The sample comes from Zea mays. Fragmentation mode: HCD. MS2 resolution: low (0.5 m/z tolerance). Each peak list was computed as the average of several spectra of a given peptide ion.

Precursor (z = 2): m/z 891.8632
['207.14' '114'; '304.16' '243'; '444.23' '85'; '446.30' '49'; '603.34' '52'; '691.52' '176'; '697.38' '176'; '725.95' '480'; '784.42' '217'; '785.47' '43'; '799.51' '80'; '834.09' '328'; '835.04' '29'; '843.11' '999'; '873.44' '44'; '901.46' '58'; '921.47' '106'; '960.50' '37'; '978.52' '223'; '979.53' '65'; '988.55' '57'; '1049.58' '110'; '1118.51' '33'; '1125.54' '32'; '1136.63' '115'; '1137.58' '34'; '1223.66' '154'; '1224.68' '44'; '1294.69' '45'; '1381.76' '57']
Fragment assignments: 446.30 is y(6), 697.38 is y(9), 784.42 is y(10), 921.47 is y(11), 978.52 is y(12), 1049.58 is y(13), 1136.63 is y(14), 1223.66 is y(15), 1294.69 is y(16), 1381.76 is y(17), 691.52 is y(17)^2+, 960.50 is y(12)-H2O, 1118.51 is y(14)-H2O, 725.95 is y(18)-H3PO4^2+, 799.51 is y(19)-H3PO4^2+, 304.16 is b(3)-H3PO4, 901.46 is b(10)-H3PO4, 988.55 is b(11)-H3PO4, 1125.54 is b(12)-H3PO4, 207.14 is a(2), 843.11 is precursor-H3PO4^2+, 785.47 is y(10) isotope, 979.53 is y(12) isotope, 1137.58 is y(14) isotope, 1224.68 is y(15) isotope
Peptide matches:
1. SFS(+79.97)SASSAGHSHGGGGGGAK, 65%
2. S(+79.97)FSSASSAGHSHGGGGGGAK, 30%
These differ only in where the modification sits.